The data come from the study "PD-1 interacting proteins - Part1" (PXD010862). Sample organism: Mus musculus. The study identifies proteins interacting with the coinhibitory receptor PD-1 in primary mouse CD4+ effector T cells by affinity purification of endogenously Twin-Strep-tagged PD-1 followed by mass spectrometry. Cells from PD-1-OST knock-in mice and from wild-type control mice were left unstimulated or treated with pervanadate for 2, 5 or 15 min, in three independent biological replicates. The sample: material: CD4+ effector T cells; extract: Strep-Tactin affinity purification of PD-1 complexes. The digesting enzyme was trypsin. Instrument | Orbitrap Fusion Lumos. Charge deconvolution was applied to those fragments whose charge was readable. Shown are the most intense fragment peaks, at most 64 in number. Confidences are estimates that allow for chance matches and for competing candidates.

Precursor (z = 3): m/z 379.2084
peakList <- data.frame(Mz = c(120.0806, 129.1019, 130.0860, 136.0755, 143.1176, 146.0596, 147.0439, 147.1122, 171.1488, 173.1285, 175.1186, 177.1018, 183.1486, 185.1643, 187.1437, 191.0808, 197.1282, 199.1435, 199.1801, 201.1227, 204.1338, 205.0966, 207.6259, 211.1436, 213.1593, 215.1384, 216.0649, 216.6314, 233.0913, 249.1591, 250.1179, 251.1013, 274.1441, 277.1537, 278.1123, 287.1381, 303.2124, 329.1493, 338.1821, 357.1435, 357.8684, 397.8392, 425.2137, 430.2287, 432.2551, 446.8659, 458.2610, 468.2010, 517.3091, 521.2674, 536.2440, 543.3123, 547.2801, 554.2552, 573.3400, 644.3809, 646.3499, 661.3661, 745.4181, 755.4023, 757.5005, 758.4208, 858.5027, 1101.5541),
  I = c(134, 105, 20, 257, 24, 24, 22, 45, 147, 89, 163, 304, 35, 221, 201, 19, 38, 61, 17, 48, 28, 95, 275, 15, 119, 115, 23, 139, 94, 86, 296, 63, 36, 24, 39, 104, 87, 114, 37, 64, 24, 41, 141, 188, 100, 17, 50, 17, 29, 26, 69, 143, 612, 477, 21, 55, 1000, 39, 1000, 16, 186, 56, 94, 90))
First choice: NYIVVDEKR - almost certain, 99%
PTMs: none
Elemental formula: C50H82N14O16
Calculated mass: 1134.6033 Da
Error: +0.0 ppm
Share of listed intensity explained: 57%
Fragment assignments: 745.4181 [y6] | 646.3499 [y5] | 547.2801 [y4] | 250.1179 [a2] | 207.6259 [y3-H2O^2+] | 136.0755 [immonium Y] | 185.1643 [IV-CO internal] | 175.1186 [y1] | 171.1488 [VV-CO internal] | 216.6314 [y3^2+] | 213.1593 [IV internal] | 432.2551 [y3] | 858.5027 [y7] | 303.2124 [y2] | 249.1591 [YI-CO internal] | 199.1435 [VV internal] | 278.1123 [b2] | 274.1441 [y4^2+] | 277.1537 [YI internal]